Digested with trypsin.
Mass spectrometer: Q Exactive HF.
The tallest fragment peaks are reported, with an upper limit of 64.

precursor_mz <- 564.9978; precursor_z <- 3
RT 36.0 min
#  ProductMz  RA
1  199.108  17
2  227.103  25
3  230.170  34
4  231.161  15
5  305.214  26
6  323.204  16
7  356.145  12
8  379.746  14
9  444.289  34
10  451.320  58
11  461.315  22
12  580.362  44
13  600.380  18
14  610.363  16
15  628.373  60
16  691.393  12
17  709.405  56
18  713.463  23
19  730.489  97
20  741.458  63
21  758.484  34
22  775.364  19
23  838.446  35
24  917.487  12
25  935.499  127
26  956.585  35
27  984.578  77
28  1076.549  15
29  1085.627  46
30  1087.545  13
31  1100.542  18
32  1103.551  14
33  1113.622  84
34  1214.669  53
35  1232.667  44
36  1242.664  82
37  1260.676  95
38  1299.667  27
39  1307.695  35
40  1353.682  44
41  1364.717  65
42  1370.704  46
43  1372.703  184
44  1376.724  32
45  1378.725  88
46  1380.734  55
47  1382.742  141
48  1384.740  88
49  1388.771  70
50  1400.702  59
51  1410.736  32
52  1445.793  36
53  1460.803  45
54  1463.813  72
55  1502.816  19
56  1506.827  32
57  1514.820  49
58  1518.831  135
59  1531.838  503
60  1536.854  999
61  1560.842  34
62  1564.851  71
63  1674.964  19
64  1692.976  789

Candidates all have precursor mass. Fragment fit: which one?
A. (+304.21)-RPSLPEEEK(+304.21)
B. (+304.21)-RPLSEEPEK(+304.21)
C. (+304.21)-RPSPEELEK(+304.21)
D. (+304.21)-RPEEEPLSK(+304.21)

A ((+304.21)-RPSLPEEEK(+304.21)). The matched b and y ions number 14 for A, 10 for B, 8 for C and 5 for D.

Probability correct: 0.99
Annotation:
b1++ 231.161
whole tag 305.214
b3++ 323.204
b4++ 379.746
y1+ 451.320
b1+ 461.315
y2+ 580.362
b3-NH3+ 628.373
y3-H2O+ 691.393
y3+ 709.405
a4+ 730.489
b4-NH3+ 741.458
b4+ 758.484
y4+ 838.446
y5-H2O+ 917.487
y5+ 935.499
a6+ 956.585
b6+ 984.578
a7+ 1085.627
b7+ 1113.622
a8+ 1214.669
y8+ 1232.667
b8+ 1242.664
parent+ 1692.976